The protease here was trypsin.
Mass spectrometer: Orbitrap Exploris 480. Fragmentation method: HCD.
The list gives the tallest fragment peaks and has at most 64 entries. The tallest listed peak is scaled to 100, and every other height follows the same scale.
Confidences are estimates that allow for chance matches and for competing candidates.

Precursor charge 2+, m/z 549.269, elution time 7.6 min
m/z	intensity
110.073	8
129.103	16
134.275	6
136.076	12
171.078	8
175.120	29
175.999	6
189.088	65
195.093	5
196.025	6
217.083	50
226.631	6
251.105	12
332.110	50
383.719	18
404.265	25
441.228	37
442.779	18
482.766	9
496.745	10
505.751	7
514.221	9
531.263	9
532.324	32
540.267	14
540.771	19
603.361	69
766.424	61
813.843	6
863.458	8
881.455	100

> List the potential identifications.
SEDYAQTKR
Confidence in the match: firm, 99%

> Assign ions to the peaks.
136.076 [imm Y], 175.120 [y1], 189.088 [a2], 217.083 [b2], 332.110 [b3], 383.719 [y6++], 404.265 [y3], 441.228 [y7++], 496.745 [y8-H2O++], 505.751 [y8++], 532.324 [y4], 540.267 [precursor-H2O++], 540.771 [precursor-H2O++ M+1], 603.361 [y5], 766.424 [y6], 881.455 [y7]

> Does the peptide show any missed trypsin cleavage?
Missed after K8; count 1.

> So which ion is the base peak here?
m/z 881.455 corresponds to y7, i.e. the last 7 residues (DYAQTKR), charge 1+.

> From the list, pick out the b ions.
b2 and b3.